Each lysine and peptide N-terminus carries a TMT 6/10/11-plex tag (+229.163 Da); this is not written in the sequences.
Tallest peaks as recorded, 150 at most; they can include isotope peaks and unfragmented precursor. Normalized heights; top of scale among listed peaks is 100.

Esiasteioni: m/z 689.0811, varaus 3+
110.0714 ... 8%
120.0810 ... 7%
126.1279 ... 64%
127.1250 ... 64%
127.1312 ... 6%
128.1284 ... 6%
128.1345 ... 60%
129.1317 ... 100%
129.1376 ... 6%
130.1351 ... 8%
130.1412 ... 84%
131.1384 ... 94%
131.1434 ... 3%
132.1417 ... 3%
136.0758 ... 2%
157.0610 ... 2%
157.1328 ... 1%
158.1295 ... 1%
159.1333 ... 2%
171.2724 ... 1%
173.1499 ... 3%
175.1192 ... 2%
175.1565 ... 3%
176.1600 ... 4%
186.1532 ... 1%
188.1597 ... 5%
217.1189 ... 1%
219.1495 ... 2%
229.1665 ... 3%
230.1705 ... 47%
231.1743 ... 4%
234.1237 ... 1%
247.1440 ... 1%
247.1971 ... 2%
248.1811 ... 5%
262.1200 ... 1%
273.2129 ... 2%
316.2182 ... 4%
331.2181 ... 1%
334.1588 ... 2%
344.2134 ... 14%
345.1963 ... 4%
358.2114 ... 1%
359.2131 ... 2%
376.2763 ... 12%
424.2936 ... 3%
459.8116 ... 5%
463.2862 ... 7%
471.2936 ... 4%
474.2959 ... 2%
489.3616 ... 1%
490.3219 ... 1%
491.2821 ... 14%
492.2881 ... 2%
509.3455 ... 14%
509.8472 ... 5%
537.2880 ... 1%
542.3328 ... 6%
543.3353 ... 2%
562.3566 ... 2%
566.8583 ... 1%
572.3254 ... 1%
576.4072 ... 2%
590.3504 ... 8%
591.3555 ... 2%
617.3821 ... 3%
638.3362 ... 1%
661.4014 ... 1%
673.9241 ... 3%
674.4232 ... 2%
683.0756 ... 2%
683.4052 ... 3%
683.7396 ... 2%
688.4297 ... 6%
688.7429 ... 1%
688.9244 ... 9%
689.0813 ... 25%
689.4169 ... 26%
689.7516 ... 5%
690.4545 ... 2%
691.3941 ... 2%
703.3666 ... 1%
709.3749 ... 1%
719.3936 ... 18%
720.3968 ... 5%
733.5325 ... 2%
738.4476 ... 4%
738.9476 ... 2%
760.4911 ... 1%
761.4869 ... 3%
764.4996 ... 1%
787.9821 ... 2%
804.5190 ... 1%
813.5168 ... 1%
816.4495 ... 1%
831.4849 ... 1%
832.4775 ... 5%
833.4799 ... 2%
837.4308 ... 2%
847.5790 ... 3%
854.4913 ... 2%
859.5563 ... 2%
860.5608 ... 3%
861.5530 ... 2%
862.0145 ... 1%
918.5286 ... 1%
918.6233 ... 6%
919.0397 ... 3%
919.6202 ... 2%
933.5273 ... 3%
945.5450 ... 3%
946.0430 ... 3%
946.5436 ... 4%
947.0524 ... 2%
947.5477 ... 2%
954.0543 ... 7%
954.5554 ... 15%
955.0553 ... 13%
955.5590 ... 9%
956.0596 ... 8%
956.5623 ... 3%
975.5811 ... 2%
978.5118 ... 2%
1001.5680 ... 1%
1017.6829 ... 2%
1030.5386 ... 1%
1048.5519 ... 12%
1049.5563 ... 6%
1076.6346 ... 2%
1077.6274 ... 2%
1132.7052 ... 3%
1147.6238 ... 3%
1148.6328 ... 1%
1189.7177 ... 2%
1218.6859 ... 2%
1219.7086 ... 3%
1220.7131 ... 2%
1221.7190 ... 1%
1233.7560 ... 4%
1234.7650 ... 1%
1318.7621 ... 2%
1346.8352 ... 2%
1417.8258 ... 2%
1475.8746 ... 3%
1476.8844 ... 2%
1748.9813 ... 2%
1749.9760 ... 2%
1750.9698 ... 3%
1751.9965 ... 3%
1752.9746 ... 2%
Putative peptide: NFVELTDVANKK [0.99]
Mods: only the fixed ones | Monoisotopic mass: 2064.2188 Da | Precursor mass error: +1.3 ppm | Matched intensity: 78% | Backbone bonds with an ion: 11 of 11 | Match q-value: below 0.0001 | Protein: Bifunctional 3'-5' exonuclease/ATP-dependent helicase WRN (WRN, Q14191) | Protein positions: 157-168 | Protein's organism: Homo sapiens | Order taken from the database: none
Assignments:
120.0810,imm F
126.1279,tag reporter
127.1250,tag reporter
127.1312,tag reporter
128.1284,tag reporter
128.1345,tag reporter
129.1317,tag reporter
129.1376,tag reporter
130.1351,tag reporter
130.1412,tag reporter
131.1384,tag reporter
131.1434,tag reporter
132.1417,tag reporter 13C
219.1495,internal FV-CO
230.1705,intact tag
231.1743,intact tag 13C
247.1440,internal FV
316.2182,a1
344.2134,b1
376.2763,y1
424.2936,y3 2+
459.8116,y4 2+
463.2862,a2
491.2821,b2
492.2881,b2 13C
509.3455,y5 2+
509.8472,y5 2+ 13C
562.3566,a3
566.8583,y6 2+
590.3504,b3
591.3555,b3 13C
617.3821,y7 2+
673.9241,y8 2+
674.4232,y8 2+ 13C
683.0756,p-H2O 3+
683.4052,p-NH3 3+
683.7396,p-NH3 3+ 13C
689.0813,p 3+
689.4169,p 3+ 13C
689.7516,p 3+ 13C2
691.3941,a4
719.3936,b4
720.3968,b4 13C
733.5325,y2
738.4476,y9 2+
738.9476,y9 2+ 13C
787.9821,y10 2+
832.4775,b5
833.4799,b5 13C
847.5790,y3
918.6233,y4
919.6202,y4 13C
933.5273,b6
1017.6829,y5
1030.5386,b7-H2O
1048.5519,b7
1049.5563,b7 13C
1132.7052,y6
1147.6238,b8
1148.6328,b8 13C
1233.7560,y7
1234.7650,y7 13C
1346.8352,y8
1475.8746,y9
1476.8844,y9 13C

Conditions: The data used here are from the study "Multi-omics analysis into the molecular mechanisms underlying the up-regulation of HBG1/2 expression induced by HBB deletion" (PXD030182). Sample origin: Homo sapiens. Protease: trypsin. The peptide ions were fragmented by HCD; the mass spectrometer was LTQ Orbitrap.